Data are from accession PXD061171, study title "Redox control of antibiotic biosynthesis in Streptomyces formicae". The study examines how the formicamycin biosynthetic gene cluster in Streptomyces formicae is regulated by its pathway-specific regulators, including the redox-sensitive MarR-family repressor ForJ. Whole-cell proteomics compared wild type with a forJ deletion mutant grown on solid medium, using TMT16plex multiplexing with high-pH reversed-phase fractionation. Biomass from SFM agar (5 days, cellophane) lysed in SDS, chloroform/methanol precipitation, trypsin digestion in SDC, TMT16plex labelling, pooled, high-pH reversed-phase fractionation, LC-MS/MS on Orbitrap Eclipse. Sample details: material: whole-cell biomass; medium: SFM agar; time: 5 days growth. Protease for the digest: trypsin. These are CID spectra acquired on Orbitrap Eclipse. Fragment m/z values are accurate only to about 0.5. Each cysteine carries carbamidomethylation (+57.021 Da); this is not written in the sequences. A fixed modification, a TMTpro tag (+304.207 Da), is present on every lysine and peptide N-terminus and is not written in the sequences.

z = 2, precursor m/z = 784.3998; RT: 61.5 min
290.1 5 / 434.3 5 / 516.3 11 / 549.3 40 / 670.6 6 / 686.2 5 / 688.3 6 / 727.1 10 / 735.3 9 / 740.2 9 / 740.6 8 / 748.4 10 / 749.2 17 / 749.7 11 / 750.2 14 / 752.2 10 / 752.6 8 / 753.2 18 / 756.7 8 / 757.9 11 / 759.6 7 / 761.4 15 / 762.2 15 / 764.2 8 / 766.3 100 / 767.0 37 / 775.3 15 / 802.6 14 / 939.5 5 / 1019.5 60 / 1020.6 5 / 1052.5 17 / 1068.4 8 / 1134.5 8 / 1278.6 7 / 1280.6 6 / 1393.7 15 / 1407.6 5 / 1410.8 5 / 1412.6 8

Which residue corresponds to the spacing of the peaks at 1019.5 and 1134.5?
Here the gap is 115.0, a match for aspartate (D) with its residue mass of 115.0.

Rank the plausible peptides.
EDGIGYIPEDR (prob. 99%)

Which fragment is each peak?
290.1  y2
516.3  y4
1019.5  y9
1134.5  y10
434.3  b1
549.3  b2
939.5  b6
1052.5  b7
1278.6  b9
1393.7  b10
748.4  a5
1020.6  y9 iso1

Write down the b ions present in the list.
b1, b2, b6, b7, b9 and b10.

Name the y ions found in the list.
y2, y4, y9 and y10.

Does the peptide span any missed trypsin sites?
The peptide contains none.